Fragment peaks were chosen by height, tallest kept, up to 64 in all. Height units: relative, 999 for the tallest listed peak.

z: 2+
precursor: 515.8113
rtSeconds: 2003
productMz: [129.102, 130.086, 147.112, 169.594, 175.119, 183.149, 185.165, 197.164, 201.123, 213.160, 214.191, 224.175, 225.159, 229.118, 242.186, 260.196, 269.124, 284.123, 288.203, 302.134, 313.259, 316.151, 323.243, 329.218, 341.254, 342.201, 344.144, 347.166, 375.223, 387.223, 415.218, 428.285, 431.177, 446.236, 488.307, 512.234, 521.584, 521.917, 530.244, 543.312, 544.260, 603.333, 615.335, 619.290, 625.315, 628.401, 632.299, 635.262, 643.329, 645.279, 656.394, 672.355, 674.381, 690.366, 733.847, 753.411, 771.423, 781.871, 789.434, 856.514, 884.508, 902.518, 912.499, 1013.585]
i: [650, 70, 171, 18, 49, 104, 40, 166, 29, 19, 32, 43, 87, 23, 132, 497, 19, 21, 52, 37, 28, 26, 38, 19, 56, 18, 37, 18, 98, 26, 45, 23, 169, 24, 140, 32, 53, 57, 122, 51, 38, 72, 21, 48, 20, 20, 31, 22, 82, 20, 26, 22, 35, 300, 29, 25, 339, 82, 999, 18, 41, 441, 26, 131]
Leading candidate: KIVSDLDLK
Confidence in the match: secure, 99%
PTMs: none
Calculated mass: 1029.6070 Da
Precursor error: +1.0 ppm
Stretches of unproven order: none
Assigned peaks: {"y1": 147.112, "y2": 260.196, "y3": 375.223, "y4": 488.307, "y5": 603.333, "y6": 690.366, "y7": 789.434, "y8": 902.518, "b2": 242.186, "b3": 341.254, "b4": 428.285, "b5": 543.312, "b6": 656.394, "b7": 771.423, "b8": 884.508, "y1-H2O": 129.102, "y1-NH3": 130.086, "y6-H2O": 672.355, "b2-H2O": 224.175, "b2-NH3": 225.159, "b3-H2O": 323.243, "b7-H2O": 753.411, "a2": 214.191, "a3": 313.259, "a6": 628.401, "a8": 856.514, "int(IV-CO)": 185.165, "int(DL-CO)": 201.123, "int(IV)": 213.160, "int(DL)": 229.118, "int(VSD-H2O)": 284.123, "int(VSD)": 302.134, "int(SDL)": 316.151, "int(LDL)": 342.201, "int(DLD)": 344.144, "int(IVSD)": 415.218, "int(SDLD)": 431.177}

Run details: The sample was taken from Staphylococcus aureus. Recorded for this sample: extract: insoluble protein fraction, trypsin digest. Protein digestion was performed with trypsin. The mass spectrometer was Q Exactive.